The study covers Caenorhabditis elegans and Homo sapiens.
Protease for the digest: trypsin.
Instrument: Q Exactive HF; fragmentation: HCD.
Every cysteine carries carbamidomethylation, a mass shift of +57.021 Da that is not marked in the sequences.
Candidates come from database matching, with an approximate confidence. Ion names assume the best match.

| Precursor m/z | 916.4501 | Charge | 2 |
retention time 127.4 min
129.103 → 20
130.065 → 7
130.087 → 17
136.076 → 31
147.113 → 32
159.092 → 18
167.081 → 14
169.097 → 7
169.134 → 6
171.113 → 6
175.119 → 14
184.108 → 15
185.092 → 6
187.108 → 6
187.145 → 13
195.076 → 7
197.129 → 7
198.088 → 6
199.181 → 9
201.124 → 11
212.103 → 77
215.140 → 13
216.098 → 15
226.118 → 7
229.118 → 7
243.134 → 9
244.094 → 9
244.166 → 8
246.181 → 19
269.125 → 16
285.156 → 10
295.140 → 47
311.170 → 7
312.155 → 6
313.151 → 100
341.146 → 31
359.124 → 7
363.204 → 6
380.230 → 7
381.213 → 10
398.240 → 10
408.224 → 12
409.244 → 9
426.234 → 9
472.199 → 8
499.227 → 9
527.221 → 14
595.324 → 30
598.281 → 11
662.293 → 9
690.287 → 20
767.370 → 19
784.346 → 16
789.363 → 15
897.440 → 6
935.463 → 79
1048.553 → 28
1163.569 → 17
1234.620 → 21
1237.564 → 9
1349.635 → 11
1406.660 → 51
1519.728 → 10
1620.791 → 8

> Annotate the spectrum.
129.103: y1-H2O, 130.087: y1-NH3, 136.076: imm. Y, 147.113: y1, 159.092: imm. W, 169.097: int(PA), 171.113: int(IG), 184.108: a2, 187.145: int(TI-CO), 195.076: b2-NH3, 197.129: int(TI-H2O), 198.088: int(NT-H2O), 201.124: int(DL-CO), 212.103: b2, 215.140: int(TI), 216.098: int(NT), 226.118: int(PAG), 229.118: int(DL), 244.094: int(GDA), 246.181: y2, 285.156: a3, 295.140: b3-H2O, 313.151: b3, 341.146: int(PAGD), 398.240: a4, 408.224: b4-H2O, 409.244: y3, 426.234: b4, 527.221: int(PAGDW), 595.324: y4, 598.281: b6, 690.287: int(PAGDWY), 767.370: y6, 784.346: b8, 897.440: b9, 935.463: y8, 1048.553: y9, 1163.569: y10, 1234.620: y11, 1237.564: b13, 1349.635: y12, 1406.660: y13, 1519.728: y14, 1620.791: y15

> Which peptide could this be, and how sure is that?
PNTIGDADLPAGDWYVK [99%]